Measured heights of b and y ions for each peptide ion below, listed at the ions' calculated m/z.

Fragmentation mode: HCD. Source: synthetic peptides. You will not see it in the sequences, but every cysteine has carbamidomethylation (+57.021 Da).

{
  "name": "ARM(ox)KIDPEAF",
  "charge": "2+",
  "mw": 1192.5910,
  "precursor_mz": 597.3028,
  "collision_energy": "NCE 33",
  "MZ": [166.09, 228.15, 237.12, 366.20, 375.18, 414.72, 463.22, 479.24, 503.28, 514.76, 578.25, 616.36, 731.39, 957.48, 1028.52],
  "height": [3899, 500, 2600, 2100, 200, 900, 5098, 6802, 700, 6699, 300, 1899, 10000, 1000, 300],
  "ann": ["y1", "b2", "y2", "b6++", "b3", "b7++", "y4", "b8++", "b4", "b9++", "y5", "b5", "b6", "b8", "b9"]
}

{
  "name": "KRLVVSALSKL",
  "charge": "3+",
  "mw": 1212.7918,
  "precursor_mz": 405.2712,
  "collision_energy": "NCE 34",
  "MZ": [132.10, 199.65, 230.66, 249.18, 260.20, 298.72, 342.23, 347.23, 377.75, 398.29, 460.31, 497.36, 531.35, 596.42, 618.38, 683.46, 717.45, 754.49, 867.58, 954.61],
  "height": [2553, 638, 426, 2340, 8083, 638, 426, 10000, 851, 2127, 5319, 9787, 2553, 2340, 5106, 1064, 426, 2979, 851, 213],
  "ann": ["y1", "b3++", "y4++", "b4++", "y2", "b5++", "b6++", "y3", "b7++", "b3", "y4", "b4", "y5", "b5", "y6", "b6", "y7", "b7", "b8", "b9"]
}

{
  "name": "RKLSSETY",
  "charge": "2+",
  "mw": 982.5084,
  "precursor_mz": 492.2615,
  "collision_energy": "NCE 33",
  "MZ": [182.08, 283.13, 285.20, 286.68, 351.20, 398.29, 401.72, 485.32, 572.35, 701.39, 802.44],
  "height": [8301, 6401, 400, 200, 1100, 1000, 3301, 1200, 1300, 10000, 3401],
  "ann": ["y1", "y2", "b2", "b5++", "b6++", "b3", "b7++", "b4", "b5", "b6", "b7"]
}

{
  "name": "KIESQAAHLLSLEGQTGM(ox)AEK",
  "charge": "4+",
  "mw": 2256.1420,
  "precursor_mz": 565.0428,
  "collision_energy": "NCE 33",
  "MZ": [147.11, 242.19, 276.16, 326.65, 329.18, 347.19, 371.23, 433.23, 489.77, 494.23, 534.27, 546.31, 551.25, 586.32, 589.83, 646.37, 652.30, 657.36, 710.89, 728.39, 739.40, 780.36, 803.43, 837.38, 865.45, 966.42, 978.54, 1091.62, 1178.65],
  "height": [2025, 506, 759, 1013, 127, 1898, 506, 7344, 6836, 1013, 253, 5190, 6455, 380, 10000, 3037, 8608, 633, 3291, 1898, 1393, 506, 506, 1772, 1646, 253, 759, 886, 380],
  "ann": ["y1", "b2", "y2", "y6++", "b6++", "y3", "b3", "b8++", "b9++", "y4", "y15+++", "b10++", "y5", "b5", "b11++", "b12++", "y6", "b6", "b13++", "b7", "b14++", "y7", "b15++", "y8", "b8", "y9", "b9", "b10", "b11"]
}

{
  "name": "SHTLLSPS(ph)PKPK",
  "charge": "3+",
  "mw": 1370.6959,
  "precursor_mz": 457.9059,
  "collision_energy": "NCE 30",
  "MZ": [147.11, 225.10, 235.16, 244.17, 320.18, 326.15, 367.19, 372.26, 410.70, 439.23, 469.31, 552.31, 639.35, 733.36, 820.40, 933.48],
  "height": [2200, 10000, 2200, 5298, 600, 4099, 5400, 400, 500, 6099, 4500, 5898, 3201, 2600, 1600, 1200],
  "ann": ["y1", "b2", "y4++", "y2", "b6++", "b3", "y6++", "y3", "y7++", "b4", "y4", "b5", "b6", "y6", "y7", "y8"]
}

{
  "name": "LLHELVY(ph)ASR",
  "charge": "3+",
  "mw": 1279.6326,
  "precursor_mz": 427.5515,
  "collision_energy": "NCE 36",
  "MZ": [175.12, 262.15, 333.19, 338.15, 364.23, 493.28, 527.74, 576.22, 606.36, 675.29, 788.37, 917.41],
  "height": [5898, 3201, 4900, 700, 3701, 5200, 800, 10000, 1801, 1700, 700, 600],
  "ann": ["y1", "y2", "y3", "y5++", "b3", "b4", "y8++", "y4", "b5", "y5", "y6", "y7"]
}

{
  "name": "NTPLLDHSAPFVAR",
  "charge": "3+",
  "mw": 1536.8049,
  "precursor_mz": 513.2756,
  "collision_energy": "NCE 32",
  "MZ": [175.12, 216.10, 246.16, 295.18, 330.70, 345.22, 442.74, 492.29, 500.25, 556.80, 589.35, 613.34, 660.38, 661.86, 712.39, 747.41, 884.47, 999.50, 1112.58, 1225.67],
  "height": [1899, 3101, 600, 2900, 200, 800, 2200, 1200, 1300, 2600, 8198, 2700, 2800, 10000, 300, 4700, 2800, 1700, 1000, 200],
  "ann": ["y1", "b2", "y2", "y5++", "y6++", "y3", "y8++", "y4", "y9++", "y10++", "y5", "y11++", "y6", "y12++", "y13++", "y7", "y8", "y9", "y10", "y11"]
}

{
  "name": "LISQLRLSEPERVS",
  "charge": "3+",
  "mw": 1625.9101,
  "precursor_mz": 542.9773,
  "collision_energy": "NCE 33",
  "MZ": [106.05, 227.18, 294.16, 361.22, 536.79, 587.31, 593.33, 657.36, 700.88, 757.42, 803.39],
  "height": [200, 600, 200, 200, 100, 800, 300, 600, 10000, 1500, 100],
  "ann": ["y1", "b2", "y5++", "y3", "y9++", "y5", "y10++", "y11++", "y12++", "y13++", "y7"]
}

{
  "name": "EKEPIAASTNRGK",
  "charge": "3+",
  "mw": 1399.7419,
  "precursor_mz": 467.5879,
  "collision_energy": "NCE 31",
  "MZ": [147.11, 204.13, 237.64, 258.14, 288.17, 331.68, 360.24, 367.20, 387.19, 402.72, 459.26, 474.28, 484.24, 507.79, 572.31, 575.33, 597.32, 636.36, 662.36, 668.36, 733.40, 739.40, 804.43, 917.52, 1014.57],
  "height": [1200, 300, 100, 1100, 1000, 3601, 300, 3201, 2700, 3000, 1100, 2200, 600, 10000, 2700, 4199, 600, 500, 8701, 800, 5400, 300, 5601, 600, 200],
  "ann": ["y1", "y2", "y4++", "b2", "y5++", "y6++", "y3", "y7++", "b3", "y8++", "y9++", "y4", "b4", "y10++", "y11++", "y5", "b5", "y12++", "y6", "b6", "y7", "b7", "y8", "y9", "y10"]
}

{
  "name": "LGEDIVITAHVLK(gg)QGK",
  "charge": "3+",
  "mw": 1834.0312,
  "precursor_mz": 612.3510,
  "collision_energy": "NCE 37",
  "MZ": [147.11, 171.11, 204.13, 300.16, 332.19, 415.18, 462.27, 497.79, 528.27, 548.32, 574.33, 604.86, 627.33, 654.39, 687.41, 710.94, 768.45, 786.48, 832.97, 861.48, 923.54, 994.58, 1095.63, 1148.63, 1208.71, 1307.78],
  "height": [2800, 7700, 4600, 1801, 3501, 9399, 4600, 1300, 500, 4700, 7598, 6001, 700, 5200, 10000, 1400, 1400, 7202, 700, 2500, 7500, 4600, 9800, 1000, 6699, 2200],
  "ann": ["y1", "b2", "y2", "b3", "y3", "b4", "y7++", "y8++", "b5", "y9++", "y4", "y10++", "b6", "y11++", "y5", "y12++", "y13++", "y6", "y14++", "y15++", "y7", "y8", "y9", "b11", "y10", "y11"]
}

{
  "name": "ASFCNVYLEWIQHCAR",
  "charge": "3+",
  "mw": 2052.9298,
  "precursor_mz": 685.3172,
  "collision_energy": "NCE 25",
  "MZ": [159.08, 175.12, 306.14, 392.70, 406.19, 466.18, 485.74, 543.25, 550.26, 580.22, 606.80, 671.30, 688.33, 737.87, 784.39, 794.89, 874.90, 948.44, 970.47, 991.95, 1084.48, 1099.51, 1212.59, 1375.66],
  "height": [900, 100, 200, 200, 400, 300, 700, 700, 900, 200, 1400, 1100, 7900, 2400, 600, 7202, 10000, 5498, 600, 1100, 100, 600, 300, 300],
  "ann": ["b2", "y1", "b3", "y6++", "y3", "b4", "y7++", "y4", "y8++", "b5", "y9++", "y5", "y10++", "y11++", "y6", "y12++", "y13++", "y14++", "y7", "y15++", "b9", "y8", "y9", "y10"]
}

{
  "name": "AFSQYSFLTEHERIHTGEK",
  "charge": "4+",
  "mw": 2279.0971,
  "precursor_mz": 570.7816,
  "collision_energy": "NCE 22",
  "MZ": [219.11, 306.14, 532.94, 553.79, 561.95, 571.28, 616.30, 618.31, 658.99, 668.83, 688.00, 725.38, 737.03, 798.91, 842.43, 923.96],
  "height": [1100, 200, 200, 200, 300, 10000, 1300, 200, 400, 500, 4700, 400, 400, 300, 700, 1400],
  "ann": ["b2", "b3", "y13+++", "y9++", "y14+++", "y5", "b15+++", "y10++", "y16+++", "y11++", "y17+++", "y12++", "y18+++", "y13++", "y14++", "y15++"]
}

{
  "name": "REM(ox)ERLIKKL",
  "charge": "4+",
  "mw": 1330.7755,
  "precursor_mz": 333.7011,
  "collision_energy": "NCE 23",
  "MZ": [132.10, 217.10, 240.11, 251.19, 257.53, 260.20, 286.15, 349.55, 359.67, 385.78, 388.29, 400.90, 416.21, 450.31, 472.75, 523.82, 536.80, 562.23],
  "height": [1177, 1765, 1765, 883, 4707, 4119, 7061, 588, 10000, 1177, 7354, 6177, 7939, 4707, 2059, 883, 3235, 1765],
  "ann": ["y1", "b3++", "b5+++", "y4++", "y6+++", "y2", "b2", "y8+++", "b5++", "y6++", "y3", "b9+++", "b6++", "y7++", "b7++", "y8++", "b8++", "b4"]
}